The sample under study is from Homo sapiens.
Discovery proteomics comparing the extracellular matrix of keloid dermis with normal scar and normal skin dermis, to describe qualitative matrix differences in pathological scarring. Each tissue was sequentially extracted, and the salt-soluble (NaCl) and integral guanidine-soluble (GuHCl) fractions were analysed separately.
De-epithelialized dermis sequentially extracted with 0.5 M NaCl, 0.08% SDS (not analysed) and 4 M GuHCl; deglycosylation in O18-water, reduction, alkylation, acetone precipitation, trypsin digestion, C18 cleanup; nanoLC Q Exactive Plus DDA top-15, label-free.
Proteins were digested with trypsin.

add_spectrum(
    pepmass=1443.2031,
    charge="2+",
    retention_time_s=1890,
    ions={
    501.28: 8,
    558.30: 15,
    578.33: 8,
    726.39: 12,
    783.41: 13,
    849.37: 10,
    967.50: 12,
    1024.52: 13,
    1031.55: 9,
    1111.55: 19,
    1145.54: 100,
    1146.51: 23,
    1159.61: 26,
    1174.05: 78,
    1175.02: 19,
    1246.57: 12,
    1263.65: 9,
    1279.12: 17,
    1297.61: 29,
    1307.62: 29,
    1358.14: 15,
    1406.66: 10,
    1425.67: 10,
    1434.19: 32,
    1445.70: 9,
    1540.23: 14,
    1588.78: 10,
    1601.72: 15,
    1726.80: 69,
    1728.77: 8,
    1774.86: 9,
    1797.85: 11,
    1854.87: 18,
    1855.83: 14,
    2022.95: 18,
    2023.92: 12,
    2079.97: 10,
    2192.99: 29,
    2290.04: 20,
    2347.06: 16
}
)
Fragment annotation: no ion series assigned
Match: unidentified
Neutral mass: 2884.392 Da